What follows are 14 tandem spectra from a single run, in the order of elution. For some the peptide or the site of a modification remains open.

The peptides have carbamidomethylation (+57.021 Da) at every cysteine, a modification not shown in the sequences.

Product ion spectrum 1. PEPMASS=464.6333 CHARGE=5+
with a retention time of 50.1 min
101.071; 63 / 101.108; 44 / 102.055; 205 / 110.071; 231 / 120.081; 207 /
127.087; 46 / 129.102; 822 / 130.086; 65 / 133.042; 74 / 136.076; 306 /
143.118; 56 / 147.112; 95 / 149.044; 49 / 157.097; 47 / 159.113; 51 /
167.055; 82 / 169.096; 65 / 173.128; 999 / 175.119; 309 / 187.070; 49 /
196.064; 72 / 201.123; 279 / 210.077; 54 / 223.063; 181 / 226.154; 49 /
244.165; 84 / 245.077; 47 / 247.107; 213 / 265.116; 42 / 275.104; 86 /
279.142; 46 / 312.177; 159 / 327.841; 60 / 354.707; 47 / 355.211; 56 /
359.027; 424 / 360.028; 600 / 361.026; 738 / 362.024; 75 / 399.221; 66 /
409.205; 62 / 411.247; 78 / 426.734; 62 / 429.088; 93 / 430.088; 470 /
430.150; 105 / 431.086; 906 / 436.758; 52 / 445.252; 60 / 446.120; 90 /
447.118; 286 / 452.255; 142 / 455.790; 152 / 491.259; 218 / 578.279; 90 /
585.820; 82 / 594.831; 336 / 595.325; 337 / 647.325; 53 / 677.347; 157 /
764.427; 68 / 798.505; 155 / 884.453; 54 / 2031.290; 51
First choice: KGSPEPHTMICVPSKEDLHR picked at isotope +1, 0.90
Cleavages seen: 6 of 19
Residues whose order the peaks leave open: K1-M9, I10-V12, K15-L18
Identified fragments: a(1) = 101.108; imm E = 102.055; imm H = 110.071; imm C(cam) = 133.042; b(2)-NH3 = 169.096; y(1) = 175.119; y(2) = 312.177; y(8) 3+ = 327.841; y(6) 2+ = 399.221; y(8) 2+ = 491.259; y(11) 2+ = 677.347; y(7) = 884.453

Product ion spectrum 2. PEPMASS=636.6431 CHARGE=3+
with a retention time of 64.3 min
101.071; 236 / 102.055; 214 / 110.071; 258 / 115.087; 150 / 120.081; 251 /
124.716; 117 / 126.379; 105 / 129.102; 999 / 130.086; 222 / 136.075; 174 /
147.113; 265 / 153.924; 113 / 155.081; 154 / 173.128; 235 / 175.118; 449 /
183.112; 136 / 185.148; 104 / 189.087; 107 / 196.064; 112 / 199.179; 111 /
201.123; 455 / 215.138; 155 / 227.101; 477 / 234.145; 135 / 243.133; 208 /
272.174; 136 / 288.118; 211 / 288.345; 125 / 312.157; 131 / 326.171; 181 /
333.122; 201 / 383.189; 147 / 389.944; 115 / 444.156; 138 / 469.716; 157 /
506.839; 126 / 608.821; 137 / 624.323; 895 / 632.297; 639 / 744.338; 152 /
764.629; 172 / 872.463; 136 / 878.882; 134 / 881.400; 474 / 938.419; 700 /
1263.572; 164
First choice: LSEALEPEVGPCPGSAHR picked at isotope +2, 0.90
Cleavages seen: 6 of 17
Residues whose order the peaks leave open: L1-S2, E3-E6, P7-V9, P11-C12, P13-H17
Identified fragments: imm E = 102.055; imm H = 110.071; internal GP = 155.081; a(2) = 173.128; y(1) = 175.118; b(2)-H2O = 183.112; b(2) = 201.123; internal LE-CO = 215.138; internal EP = 227.101; internal LE = 243.133; internal SEA = 288.118; b(3)-H2O = 312.157; internal PEV = 326.171; b(4)-H2O = 383.189; y(9) 2+ = 469.716; y(6) = 624.323; y(12) 2+ = 632.297; y(8) = 881.400; y(9) = 938.419; y(12) = 1263.572

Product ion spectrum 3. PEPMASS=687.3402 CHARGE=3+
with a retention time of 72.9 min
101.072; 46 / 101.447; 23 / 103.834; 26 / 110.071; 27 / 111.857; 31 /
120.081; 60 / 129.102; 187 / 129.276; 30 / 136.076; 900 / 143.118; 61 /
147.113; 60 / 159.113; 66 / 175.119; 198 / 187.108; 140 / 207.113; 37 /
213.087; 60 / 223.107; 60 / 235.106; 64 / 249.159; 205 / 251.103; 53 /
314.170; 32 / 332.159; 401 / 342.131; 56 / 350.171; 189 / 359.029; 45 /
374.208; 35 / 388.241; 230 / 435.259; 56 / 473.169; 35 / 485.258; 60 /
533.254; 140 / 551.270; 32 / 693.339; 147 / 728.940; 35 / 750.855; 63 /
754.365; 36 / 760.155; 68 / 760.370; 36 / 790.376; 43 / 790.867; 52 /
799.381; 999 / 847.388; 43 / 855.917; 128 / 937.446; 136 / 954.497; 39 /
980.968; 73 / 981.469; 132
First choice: VSYIPDEQITQGPEN[Deamidated]GRR, 0.75 / VSYIPDEQITQ[Deamidated]GPENGRR, 0.05 / VSYIPDEQ[Deamidated]ITQGPENGRR, 0.05
Same sequence; the site is what is uncertain.
Identified fragments (first sequence): imm Q = 101.072; imm Y = 136.076; a(2) = 159.113; y(1) = 175.119; b(2) = 187.108; internal PD = 213.087; internal SY-CO = 223.107; internal SY = 251.103; b(3)-H2O = 332.159; internal PDE = 342.131; b(3) = 350.171; internal YIP = 374.208; y(3) = 388.241; y(4)-H2O = 485.258; y(12) 2+ = 693.339; y(13) 2+ = 750.855; y(14)-H2O 2+ = 790.376; y(14)-NH3 2+ = 790.867; y(14) 2+ = 799.381; y(15) 2+ = 855.917; y(16) 2+ = 937.446; y(17) 2+ = 980.968; y(17) 2+ isotope = 981.469

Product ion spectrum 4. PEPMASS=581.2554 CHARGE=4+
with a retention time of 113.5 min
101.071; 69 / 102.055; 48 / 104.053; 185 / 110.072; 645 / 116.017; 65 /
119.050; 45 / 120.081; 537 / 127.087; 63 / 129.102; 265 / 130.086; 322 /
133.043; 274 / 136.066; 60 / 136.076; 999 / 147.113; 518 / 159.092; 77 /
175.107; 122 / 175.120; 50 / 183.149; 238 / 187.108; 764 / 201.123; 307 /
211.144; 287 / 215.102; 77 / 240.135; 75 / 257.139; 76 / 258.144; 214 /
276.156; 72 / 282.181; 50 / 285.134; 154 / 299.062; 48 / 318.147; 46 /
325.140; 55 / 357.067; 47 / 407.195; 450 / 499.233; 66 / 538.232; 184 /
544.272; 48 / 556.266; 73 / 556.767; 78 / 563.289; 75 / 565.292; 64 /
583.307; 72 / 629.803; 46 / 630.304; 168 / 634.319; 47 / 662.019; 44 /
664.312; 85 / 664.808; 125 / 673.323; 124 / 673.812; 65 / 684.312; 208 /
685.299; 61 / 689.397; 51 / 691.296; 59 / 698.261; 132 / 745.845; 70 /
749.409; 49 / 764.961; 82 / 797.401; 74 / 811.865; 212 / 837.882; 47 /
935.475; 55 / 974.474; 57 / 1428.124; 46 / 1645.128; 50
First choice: DVFHSLFQHFSYNCMMEK picked at isotope +2, 0.99
Cleavages seen: 11 of 17
Residues whose order the peaks leave open: D1-V2, F3-H4, S5-Q8, Y12-N13
Identified fragments: imm Q = 101.071; imm E = 102.055; imm M = 104.053; imm H = 110.072; imm F = 120.081; y(1)-H2O = 129.102; y(1)-NH3 = 130.086; imm C(cam) = 133.043; imm Y = 136.076; y(1) = 147.113; a(2) = 187.108; internal SL = 201.123; b(2) = 215.102; internal FH-CO = 257.139; y(2)-H2O = 258.144; y(2) = 276.156; internal FH = 285.134; y(3) = 407.195; b(4) = 499.233; y(4) = 538.232; b(9) 2+ = 556.266; b(9) 2+ isotope = 556.767; b(10) 2+ = 629.803; b(10) 2+ isotope = 630.304; b(11)-H2O 2+ = 664.312; b(11)-NH3 2+ = 664.808; b(11) 2+ = 673.323; y(5) = 698.261; b(12)-H2O 2+ = 745.845; b(13) 2+ = 811.865; b(8) = 974.474

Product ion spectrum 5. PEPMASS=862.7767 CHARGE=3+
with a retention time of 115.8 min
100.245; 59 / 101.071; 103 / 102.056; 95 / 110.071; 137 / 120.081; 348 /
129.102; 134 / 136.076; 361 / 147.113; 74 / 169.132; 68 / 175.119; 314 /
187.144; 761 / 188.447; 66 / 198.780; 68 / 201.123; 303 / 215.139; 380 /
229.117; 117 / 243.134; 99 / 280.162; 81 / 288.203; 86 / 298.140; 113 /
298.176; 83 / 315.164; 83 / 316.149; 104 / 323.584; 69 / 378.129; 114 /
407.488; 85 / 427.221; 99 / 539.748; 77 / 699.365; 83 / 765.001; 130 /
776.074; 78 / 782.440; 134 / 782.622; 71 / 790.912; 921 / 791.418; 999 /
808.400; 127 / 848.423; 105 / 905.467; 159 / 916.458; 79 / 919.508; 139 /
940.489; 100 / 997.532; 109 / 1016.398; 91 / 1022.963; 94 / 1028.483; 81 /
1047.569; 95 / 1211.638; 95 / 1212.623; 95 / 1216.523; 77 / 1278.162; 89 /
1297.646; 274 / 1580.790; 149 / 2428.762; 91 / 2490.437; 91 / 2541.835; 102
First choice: TLTEM[Oxidation]LALDPSVSYQHAFLYIR picked at isotope +2, 0.90
Cleavages seen: 10 of 21
Residues whose order the peaks leave open: T1-L2, T3-L6, A7-L8, P10-V12, S13-Y14, A17-Y20
Identified fragments: imm Q = 101.071; imm E = 102.056; imm H = 110.071; imm F = 120.081; imm Y = 136.076; y(1) = 175.119; a(2) = 187.144; internal LD-CO = 201.123; b(2) = 215.139; internal LD = 229.117; y(2) = 288.203; b(3)-H2O = 298.176; internal TEM[Oxidation] = 378.129; b(4)-H2O = 427.221; y(6) = 782.440; y(13) 2+ = 790.912; y(13) 2+ isotope = 791.418; y(14) 2+ = 848.423; y(7) = 919.508; y(16) 2+ = 940.489; y(8) = 1047.569; y(10) = 1297.646

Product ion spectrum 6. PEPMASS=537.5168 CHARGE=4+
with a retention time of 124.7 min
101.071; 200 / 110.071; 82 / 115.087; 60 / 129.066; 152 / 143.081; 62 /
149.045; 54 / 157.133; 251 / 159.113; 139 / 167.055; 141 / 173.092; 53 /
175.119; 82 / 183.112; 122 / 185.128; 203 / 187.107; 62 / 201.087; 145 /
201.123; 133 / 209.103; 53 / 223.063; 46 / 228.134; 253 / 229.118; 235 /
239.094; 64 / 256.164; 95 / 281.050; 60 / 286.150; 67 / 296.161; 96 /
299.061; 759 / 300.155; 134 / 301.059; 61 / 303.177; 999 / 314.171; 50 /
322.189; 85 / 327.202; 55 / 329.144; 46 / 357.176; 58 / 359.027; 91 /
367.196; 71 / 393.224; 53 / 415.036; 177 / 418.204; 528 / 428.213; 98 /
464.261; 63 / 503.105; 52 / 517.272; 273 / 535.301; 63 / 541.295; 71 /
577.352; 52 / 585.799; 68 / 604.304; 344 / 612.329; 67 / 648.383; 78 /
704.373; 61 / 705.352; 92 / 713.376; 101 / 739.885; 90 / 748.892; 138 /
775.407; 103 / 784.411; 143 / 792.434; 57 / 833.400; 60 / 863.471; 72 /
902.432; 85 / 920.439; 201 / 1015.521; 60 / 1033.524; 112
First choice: LAAAALGDMWSDEGLLEIDR picked at isotope +1, 0.30
Identified fragments: a(2) = 157.133; y(1) = 175.119; b(2) = 185.128; b(3) = 256.164; y(5)-H2O 2+ = 314.171; b(4) = 327.202

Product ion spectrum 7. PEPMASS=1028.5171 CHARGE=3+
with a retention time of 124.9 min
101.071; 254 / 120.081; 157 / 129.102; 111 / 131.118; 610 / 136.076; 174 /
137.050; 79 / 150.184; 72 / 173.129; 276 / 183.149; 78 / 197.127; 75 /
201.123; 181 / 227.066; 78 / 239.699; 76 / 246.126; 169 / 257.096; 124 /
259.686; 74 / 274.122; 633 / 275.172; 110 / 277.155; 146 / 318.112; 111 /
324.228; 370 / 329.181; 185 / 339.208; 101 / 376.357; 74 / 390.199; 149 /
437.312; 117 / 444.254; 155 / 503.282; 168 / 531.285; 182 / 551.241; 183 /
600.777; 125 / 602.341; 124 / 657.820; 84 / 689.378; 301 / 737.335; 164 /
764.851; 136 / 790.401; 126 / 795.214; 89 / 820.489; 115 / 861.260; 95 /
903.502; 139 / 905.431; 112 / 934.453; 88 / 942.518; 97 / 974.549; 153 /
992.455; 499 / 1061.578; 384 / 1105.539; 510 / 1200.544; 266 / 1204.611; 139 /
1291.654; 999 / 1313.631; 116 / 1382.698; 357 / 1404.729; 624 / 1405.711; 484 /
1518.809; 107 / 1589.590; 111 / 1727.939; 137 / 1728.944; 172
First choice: LCPSVCQSSHFAVLLGTYSATLSVLDQK picked at isotope +2, 0.90
Cleavages seen: 11 of 27
Residues whose order the peaks leave open: L1-C2, P3-V13, G16-Y18, T21-L22, Q27-K28
Identified fragments: imm Q = 101.071; imm F = 120.081; y(1)-H2O = 129.102; imm Y = 136.076; a(2) = 246.126; b(2) = 274.122; y(2) = 275.172; y(3) = 390.199; y(4) = 503.282; y(10) 2+ = 531.285; y(5) = 602.341; y(6) = 689.378; b(13) 2+ = 737.335; y(8) = 903.502; y(9) = 974.549; y(10) = 1061.578; y(13) = 1382.698; y(26) 2+ = 1404.729

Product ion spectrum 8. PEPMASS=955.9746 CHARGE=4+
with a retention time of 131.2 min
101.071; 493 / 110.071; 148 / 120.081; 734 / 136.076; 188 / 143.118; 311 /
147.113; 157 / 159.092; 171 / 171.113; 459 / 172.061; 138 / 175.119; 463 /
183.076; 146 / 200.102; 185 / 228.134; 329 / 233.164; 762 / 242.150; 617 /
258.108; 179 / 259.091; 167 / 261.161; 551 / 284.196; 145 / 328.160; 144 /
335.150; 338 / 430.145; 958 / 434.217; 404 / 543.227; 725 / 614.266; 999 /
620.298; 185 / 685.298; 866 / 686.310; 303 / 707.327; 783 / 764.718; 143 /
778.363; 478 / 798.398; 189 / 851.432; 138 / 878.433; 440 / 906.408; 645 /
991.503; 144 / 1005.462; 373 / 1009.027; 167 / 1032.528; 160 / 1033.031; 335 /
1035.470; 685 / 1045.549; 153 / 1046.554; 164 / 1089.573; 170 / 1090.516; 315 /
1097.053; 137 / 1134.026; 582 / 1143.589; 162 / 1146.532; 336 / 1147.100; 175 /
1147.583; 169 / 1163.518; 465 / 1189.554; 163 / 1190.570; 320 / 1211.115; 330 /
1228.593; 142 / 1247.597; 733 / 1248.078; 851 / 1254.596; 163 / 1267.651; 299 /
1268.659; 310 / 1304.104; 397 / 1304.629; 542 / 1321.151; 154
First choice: AVLQNTAQINQMLSDLNRVDFANVQEQASWVCR picked at isotope +2, 0.50 / AVLQNTAQINQMLSDLN[Deamidated]RVDFANVQEQASWVCR picked at isotope +1, 0.15 / AVLQNTAQINQMLSDLNRVDFAN[Deamidated]VQEQASWVCR picked at isotope +1, 0.15
A deamidated peptide is hard to tell from a heavier isotope of the unmodified one.
Identified fragments (first sequence): imm Q = 101.071; imm F = 120.081; a(2) = 143.118; imm W = 159.092; b(2) = 171.113; y(1) = 175.119; b(3) = 284.196; y(2) = 335.150; y(3) = 434.217; y(4) = 620.298; y(5) = 707.327; y(6) = 778.363; y(8) = 1035.470; b(19)-H2O 2+ = 1046.554; y(9) = 1163.518

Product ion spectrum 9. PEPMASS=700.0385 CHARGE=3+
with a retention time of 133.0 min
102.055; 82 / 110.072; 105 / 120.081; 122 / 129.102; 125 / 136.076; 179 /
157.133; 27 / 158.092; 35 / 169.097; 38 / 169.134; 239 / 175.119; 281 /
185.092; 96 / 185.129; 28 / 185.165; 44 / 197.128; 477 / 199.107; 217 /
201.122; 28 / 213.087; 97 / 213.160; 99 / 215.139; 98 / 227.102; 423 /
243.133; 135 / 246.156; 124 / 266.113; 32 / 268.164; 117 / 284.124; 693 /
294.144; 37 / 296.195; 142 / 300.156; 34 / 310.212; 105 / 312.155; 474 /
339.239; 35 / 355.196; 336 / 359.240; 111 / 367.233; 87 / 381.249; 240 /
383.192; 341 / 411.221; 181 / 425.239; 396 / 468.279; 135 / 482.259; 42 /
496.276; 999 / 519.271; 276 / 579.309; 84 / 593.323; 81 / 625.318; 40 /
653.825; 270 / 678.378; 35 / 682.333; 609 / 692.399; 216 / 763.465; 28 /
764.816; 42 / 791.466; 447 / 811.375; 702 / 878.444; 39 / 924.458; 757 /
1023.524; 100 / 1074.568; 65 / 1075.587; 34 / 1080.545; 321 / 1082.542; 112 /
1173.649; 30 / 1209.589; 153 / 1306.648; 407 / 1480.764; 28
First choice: DPVLAPVVPEGVLEYCLAR picked at isotope +1, 0.99
Cleavages seen: 17 of 18
Residues whose order the peaks leave open: D1-P2
Identified fragments: imm E = 102.055; imm Y = 136.076; internal LA-CO = 157.133; y(1)-NH3 = 158.092; internal AP = 169.097; internal PV-CO = 169.134; y(1) = 175.119; a(2) = 185.092; internal LA = 185.129; internal VL-CO = 185.165; internal PV = 197.128; internal PE-CO = 199.107; b(2) = 213.087; internal VL = 213.160; internal LE-CO = 215.139; internal PE = 227.102; internal LE = 243.133; y(2) = 246.156; internal PEG-H2O = 266.113; internal APV = 268.164; internal PEG = 284.124; b(3)-H2O = 294.144; internal PVV = 296.195; internal PVL = 310.212; b(3) = 312.155; y(3) = 359.240; internal APVV = 367.233; internal PVLA = 381.249; internal VPEG = 383.192; b(4) = 425.239; a(5) = 468.279; b(5) = 496.276; y(4) = 519.271; internal PVVPEG = 579.309; b(6) = 593.323; internal PEGVLE = 625.318; y(11) 2+ = 653.825; y(5) = 682.333; b(7) = 692.399; a(8) = 763.465; b(8) = 791.466; y(6) = 811.375; y(7) = 924.458; y(8) = 1023.524; y(9) = 1080.545; b(12) = 1173.649; y(10) = 1209.589; y(11) = 1306.648

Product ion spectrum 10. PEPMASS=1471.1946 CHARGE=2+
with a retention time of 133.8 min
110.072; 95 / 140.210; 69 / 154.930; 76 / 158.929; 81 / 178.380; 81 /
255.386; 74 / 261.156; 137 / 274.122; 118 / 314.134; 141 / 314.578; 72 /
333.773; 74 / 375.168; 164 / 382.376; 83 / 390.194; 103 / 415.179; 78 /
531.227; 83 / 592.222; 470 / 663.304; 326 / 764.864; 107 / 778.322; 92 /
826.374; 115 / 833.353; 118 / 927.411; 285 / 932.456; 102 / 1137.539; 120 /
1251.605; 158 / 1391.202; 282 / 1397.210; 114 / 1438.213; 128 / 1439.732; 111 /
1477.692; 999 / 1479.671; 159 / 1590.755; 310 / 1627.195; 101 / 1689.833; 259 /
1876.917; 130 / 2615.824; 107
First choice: CLTPTDYDVSVVLPENPITYSWEGGK picked at isotope +1, 0.90
Cleavages seen: 11 of 25
Residues whose order the peaks leave open: C1-L2, P4-V12, P14-E15, P17-I18, S21-W22, G24-K26
Identified fragments: y(3) = 261.156; b(2) = 274.122; internal PTD = 314.134; b(3) = 375.168; y(4) = 390.194; internal TPTD = 415.179; internal PTDYD = 592.222; y(6) = 663.304; y(7) = 826.374; b(7)-H2O = 833.353; y(8) = 927.411; y(10) = 1137.539; y(11) = 1251.605; y(13) = 1477.692; y(14) = 1590.755; b(15) = 1689.833

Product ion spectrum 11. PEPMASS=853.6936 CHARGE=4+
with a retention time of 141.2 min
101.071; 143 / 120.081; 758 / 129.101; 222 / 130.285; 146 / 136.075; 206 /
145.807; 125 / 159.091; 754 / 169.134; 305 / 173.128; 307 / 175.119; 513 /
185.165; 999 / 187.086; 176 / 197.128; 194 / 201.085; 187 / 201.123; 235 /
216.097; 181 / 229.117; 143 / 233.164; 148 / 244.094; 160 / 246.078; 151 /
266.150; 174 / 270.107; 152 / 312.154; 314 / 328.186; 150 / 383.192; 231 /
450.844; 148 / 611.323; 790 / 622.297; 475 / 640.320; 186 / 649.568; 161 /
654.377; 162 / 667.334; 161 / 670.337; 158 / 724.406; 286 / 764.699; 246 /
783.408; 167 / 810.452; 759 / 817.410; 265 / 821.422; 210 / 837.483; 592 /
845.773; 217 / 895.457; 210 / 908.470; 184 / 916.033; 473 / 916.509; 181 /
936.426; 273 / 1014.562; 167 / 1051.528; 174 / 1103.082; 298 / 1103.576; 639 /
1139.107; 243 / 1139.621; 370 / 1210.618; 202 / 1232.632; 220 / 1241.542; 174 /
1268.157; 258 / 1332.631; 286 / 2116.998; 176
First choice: QSLAESLFAWACQ[Deamidated]SPLPKDDTLLLIGHLER picked at isotope +2, 0.45 / QSLAESLFAWACQSPLPKDDTLLLIGHLER picked at isotope +3, 0.40
A deamidated peptide is hard to tell from a heavier isotope of the unmodified one.
Identified fragments (first sequence): a(1) = 101.071; imm F = 120.081; imm W = 159.091; y(1) = 175.119; b(2) = 216.097; b(3)-NH3 = 312.154; b(4)-NH3 = 383.192; y(5) = 611.323; internal PKDDTL = 670.337; y(6) = 724.406; y(14) 2+ = 810.452; y(7) = 837.483; y(18)-H2O 2+ = 1014.562; y(19) 2+ = 1103.576; y(20) 2+ = 1139.107

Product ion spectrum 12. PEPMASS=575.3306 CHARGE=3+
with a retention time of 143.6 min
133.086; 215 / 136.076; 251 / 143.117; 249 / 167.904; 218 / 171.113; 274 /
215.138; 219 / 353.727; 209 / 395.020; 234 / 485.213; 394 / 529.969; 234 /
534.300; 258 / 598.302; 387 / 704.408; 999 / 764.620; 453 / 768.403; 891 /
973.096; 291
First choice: LGSSLAVTLIGILYM[Oxidation]R picked at isotope +1, 0.90
Cleavages seen: 4 of 15
Residues whose order the peaks leave open: L1-G2, S3-I10, G11-I12, Y14-R16
Identified fragments: imm Y = 136.076; a(2) = 143.117; b(2) = 171.113; internal TL = 215.138; y(3) = 485.213; y(4)-CH4SO = 534.300; y(4) = 598.302; y(6)-CH4SO = 704.408; y(6) = 768.403

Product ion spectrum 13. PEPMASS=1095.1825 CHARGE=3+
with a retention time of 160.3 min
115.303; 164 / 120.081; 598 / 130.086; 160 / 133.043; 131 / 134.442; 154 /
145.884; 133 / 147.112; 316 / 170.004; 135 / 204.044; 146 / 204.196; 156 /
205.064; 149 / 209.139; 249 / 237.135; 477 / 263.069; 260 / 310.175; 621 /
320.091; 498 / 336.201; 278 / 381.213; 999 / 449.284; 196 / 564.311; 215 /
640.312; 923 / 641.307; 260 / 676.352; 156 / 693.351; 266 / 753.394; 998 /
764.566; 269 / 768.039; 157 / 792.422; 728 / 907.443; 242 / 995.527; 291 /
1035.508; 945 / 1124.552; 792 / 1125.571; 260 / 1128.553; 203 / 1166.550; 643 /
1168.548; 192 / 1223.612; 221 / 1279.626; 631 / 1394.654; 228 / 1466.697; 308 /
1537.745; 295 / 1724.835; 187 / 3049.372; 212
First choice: HVVLDEVDQMLDM[Oxidation]GFADQVEEILCVAYK picked at isotope +1, 0.99
Cleavages seen: 22 of 27
Residues whose order the peaks leave open: H1-V2, M13-F15, E21-I22, C24-V25
Identified fragments: imm F = 120.081; y(1)-NH3 = 130.086; imm C(cam) = 133.043; y(1) = 147.112; internal M[Oxidation]G = 205.064; a(2) = 209.139; b(2) = 237.135; internal DM[Oxidation] = 263.069; y(2) = 310.175; internal DM[Oxidation]G = 320.091; b(3) = 336.201; y(3) = 381.213; b(4) = 449.284; b(5) = 564.311; y(5) = 640.312; y(11) 2+ = 676.352; b(6) = 693.351; y(6) = 753.394; b(7) = 792.422; b(8) = 907.443; y(8) = 995.527; b(9) = 1035.508; y(9) = 1124.552; b(10) = 1166.550; y(10) = 1223.612; b(11) = 1279.626; b(12) = 1394.654; y(12) = 1466.697; y(13) = 1537.745; y(15)-NH3 = 1724.835

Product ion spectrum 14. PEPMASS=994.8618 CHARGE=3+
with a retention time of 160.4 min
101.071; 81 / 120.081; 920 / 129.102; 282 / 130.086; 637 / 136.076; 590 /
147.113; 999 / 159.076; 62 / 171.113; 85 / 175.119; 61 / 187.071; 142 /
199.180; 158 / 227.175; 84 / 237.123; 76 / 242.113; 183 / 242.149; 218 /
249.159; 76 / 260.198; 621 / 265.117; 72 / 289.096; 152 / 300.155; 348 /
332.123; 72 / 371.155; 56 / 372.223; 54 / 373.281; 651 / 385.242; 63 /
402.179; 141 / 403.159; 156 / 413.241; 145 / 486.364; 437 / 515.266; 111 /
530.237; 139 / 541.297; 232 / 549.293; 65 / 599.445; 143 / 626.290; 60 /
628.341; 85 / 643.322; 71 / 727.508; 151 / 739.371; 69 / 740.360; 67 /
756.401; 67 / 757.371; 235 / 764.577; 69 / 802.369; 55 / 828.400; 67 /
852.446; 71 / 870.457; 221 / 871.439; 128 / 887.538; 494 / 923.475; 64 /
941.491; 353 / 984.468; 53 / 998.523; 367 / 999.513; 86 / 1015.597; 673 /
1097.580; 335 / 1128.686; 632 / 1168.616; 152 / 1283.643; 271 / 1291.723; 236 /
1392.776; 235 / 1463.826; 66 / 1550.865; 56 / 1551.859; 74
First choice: LGELQSELAGVADFSATYLQCQLLLIK picked at isotope +2, 0.99
Cleavages seen: 23 of 26
Residues whose order the peaks leave open: L1-G2, S6-E7, T17-Y18
Identified fragments: imm Q = 101.071; imm F = 120.081; y(1)-H2O = 129.102; y(1)-NH3 = 130.086; imm Y = 136.076; y(1) = 147.113; internal SA = 159.076; b(2) = 171.113; internal GE = 187.071; internal LL-CO = 199.180; internal LL = 227.175; internal TY-CO = 237.123; internal LQ = 242.149; y(2) = 260.198; internal TY = 265.117; internal QC = 289.096; b(3) = 300.155; y(3) = 373.281; a(4) = 385.242; internal LQC = 402.179; b(4) = 413.241; y(4) = 486.364; internal CQLL = 515.266; internal LQCQ = 530.237; b(5) = 541.297; y(5) = 599.445; y(6) = 727.508; b(7)-H2O = 739.371; b(7) = 757.371; b(8)-H2O = 852.446; b(8) = 870.457; y(7) = 887.538; b(9)-H2O = 923.475; b(9) = 941.491; b(10) = 998.523; y(8) = 1015.597; b(11) = 1097.580; y(9) = 1128.686; b(12) = 1168.616; b(13) = 1283.643; y(11) = 1392.776; y(12) = 1463.826; y(13) = 1550.865; y(13) isotope = 1551.859

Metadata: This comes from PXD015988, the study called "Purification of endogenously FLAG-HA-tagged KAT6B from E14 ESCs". Sample source (organism): Mus musculus. Endogenous KAT6B was tagged at its N-terminus with FLAG-HA by CRISPR editing in mouse E14 embryonic stem cells, and KAT6B with its associated proteins was purified from nuclear extract by anti-FLAG affinity purification to identify interaction partners. Three replicate purifications were analysed. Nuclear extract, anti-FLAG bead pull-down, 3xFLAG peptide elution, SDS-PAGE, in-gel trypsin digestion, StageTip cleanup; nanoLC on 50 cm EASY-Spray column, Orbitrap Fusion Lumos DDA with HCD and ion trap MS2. Sample conditions: strain: E14 embryonic stem cells; material: nuclear extract; genotype: endogenous N-terminal FLAG-HA-tagged Kat6b; treatment: FLAG affinity purification, bait KAT6B; extract: anti-FLAG pull-down eluate, in-gel trypsin digest. Cleaved with trypsin. MS/MS on Orbitrap Fusion Lumos, fragmentation by HCD.